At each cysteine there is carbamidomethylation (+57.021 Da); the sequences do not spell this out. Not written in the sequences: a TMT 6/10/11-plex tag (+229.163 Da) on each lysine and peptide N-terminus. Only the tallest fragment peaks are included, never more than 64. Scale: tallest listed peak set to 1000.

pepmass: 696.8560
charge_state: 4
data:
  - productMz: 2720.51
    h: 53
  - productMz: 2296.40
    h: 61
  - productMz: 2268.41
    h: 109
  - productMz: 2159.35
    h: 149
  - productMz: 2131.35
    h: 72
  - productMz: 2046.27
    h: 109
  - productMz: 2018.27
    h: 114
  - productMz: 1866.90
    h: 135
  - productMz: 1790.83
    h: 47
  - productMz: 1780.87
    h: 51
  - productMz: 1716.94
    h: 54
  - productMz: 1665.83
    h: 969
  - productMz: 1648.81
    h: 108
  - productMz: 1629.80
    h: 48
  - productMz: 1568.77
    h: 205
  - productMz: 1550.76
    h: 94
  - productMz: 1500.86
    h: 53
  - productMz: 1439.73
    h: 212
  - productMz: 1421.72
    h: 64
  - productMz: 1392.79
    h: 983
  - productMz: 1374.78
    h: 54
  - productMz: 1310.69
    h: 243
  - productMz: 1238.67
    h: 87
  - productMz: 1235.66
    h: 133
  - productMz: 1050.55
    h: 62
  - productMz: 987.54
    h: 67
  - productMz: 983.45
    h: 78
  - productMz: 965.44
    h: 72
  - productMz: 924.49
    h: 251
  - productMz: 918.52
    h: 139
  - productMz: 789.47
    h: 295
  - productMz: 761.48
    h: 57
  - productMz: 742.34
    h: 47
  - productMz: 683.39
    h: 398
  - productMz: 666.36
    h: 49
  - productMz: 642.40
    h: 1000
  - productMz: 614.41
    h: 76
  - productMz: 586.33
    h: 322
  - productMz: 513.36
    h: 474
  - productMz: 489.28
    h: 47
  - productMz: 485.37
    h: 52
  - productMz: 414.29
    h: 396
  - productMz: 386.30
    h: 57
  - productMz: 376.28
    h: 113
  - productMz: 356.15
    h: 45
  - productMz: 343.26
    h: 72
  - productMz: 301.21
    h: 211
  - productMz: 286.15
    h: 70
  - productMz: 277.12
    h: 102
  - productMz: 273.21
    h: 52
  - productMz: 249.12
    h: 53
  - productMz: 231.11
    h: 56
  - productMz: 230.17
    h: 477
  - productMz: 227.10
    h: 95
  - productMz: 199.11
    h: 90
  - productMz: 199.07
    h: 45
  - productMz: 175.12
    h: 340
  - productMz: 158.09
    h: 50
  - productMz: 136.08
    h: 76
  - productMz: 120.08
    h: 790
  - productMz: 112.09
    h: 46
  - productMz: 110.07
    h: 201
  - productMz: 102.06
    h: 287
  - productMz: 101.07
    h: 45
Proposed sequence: ALVEFESNPEETREPGSPPSVQR
Posterior probability: 99%
Could also be: none
Mods: only the fixed ones; Monoisotopic mass: 2783.3929 Da; Backbone bonds with an ion: 15 of 22; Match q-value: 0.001; Protein match: Coiled-coil domain-containing protein 86 (CCDC86, Q9H6F5); Location: 31-53; Precursor neutral mass: 2783.395 Da
Explained peaks:
  101.07 Q immonium
  102.06 E immonium
  112.09 R-NH3 immonium
  120.08 F immonium
  158.09 y1-NH3
  175.12 y1
  199.11 int PE-CO
  227.10 int PE
  230.17 cleaved tag
  249.12 int EF-CO
  273.21 a1
  277.12 int EF
  286.15 y2-NH3
  301.21 b1
  356.15 int PEE
  386.30 a2
  414.29 b2
  485.37 a3
  489.28 y4
  513.36 b3
  586.33 y5
  614.41 a4
  642.40 b4
  666.36 y6-NH3
  683.39 y6
  742.34 int PEETRE
  761.48 a5
  789.47 b5
  918.52 b6
  924.49 y9
  987.54 b7-H2O
  1310.69 y12
  1421.72 y13-H2O
  1439.73 y13
  1550.76 y14-H2O
  1568.77 y14
  1648.81 y15-NH3
  1665.83 y15
  1866.90 y17

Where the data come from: Species sampled: Homo sapiens. Experimental condition: strain: iPSC line with NKX2-1 GFP and SFTPC tdTomato reporters; material: iPSC-derived alveolar epithelial type 2 cells; genotype: doxycycline-inducible KRAS G12D in AAVS1; extract: whole proteome; tmt mix: doxycycline vs vehicle. Proteolytic enzyme: trypsin. Acquisition instrument: Q Exactive HF-X. The peak lists were processed by MaxQuant, which moves fragments of known charge to their 1+ m/z.